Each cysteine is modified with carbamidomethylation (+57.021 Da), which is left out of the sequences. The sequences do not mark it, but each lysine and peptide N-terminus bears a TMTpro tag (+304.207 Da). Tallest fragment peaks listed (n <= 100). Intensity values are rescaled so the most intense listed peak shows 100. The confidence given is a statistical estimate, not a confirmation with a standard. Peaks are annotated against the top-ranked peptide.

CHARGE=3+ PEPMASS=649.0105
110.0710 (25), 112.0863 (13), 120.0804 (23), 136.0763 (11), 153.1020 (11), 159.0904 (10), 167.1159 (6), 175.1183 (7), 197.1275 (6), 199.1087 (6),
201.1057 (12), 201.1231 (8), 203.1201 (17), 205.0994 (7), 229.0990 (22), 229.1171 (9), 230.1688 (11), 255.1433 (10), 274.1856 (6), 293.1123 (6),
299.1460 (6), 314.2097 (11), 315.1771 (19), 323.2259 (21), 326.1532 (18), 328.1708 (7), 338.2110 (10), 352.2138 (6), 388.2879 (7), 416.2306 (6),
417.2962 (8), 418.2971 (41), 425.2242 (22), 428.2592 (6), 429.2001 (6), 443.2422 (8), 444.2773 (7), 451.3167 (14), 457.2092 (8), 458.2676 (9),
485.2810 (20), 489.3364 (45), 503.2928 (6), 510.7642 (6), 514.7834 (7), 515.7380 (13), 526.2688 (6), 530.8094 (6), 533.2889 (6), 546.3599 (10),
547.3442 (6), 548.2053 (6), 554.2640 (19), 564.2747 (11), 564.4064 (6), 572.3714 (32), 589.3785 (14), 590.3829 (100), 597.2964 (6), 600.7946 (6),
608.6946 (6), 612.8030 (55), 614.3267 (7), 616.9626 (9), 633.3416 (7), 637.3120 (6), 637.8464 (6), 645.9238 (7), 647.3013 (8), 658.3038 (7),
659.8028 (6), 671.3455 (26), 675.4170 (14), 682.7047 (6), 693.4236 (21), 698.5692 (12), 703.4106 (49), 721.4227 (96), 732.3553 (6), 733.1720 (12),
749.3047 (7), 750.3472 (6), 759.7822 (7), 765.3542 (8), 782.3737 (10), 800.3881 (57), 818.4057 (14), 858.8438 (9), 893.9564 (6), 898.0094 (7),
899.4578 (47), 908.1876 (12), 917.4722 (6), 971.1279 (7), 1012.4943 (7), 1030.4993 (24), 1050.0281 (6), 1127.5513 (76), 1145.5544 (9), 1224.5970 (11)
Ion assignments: none made
Call: no peptide assigned
Observed mass: 1944.010 Da

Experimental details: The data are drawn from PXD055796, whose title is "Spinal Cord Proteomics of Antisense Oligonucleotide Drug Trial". The sample was obtained from Homo sapiens. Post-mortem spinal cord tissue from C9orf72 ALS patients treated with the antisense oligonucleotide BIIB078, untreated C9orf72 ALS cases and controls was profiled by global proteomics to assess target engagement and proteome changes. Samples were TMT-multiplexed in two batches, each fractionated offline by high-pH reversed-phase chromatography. Conditions of this sample: run type: fraction series; material: spinal cord tissue; extract: high-pH reversed-phase peptide fraction; fraction: 86. The digestion used trypsin. Precursors were fragmented using HCD; instrument: Orbitrap Astral.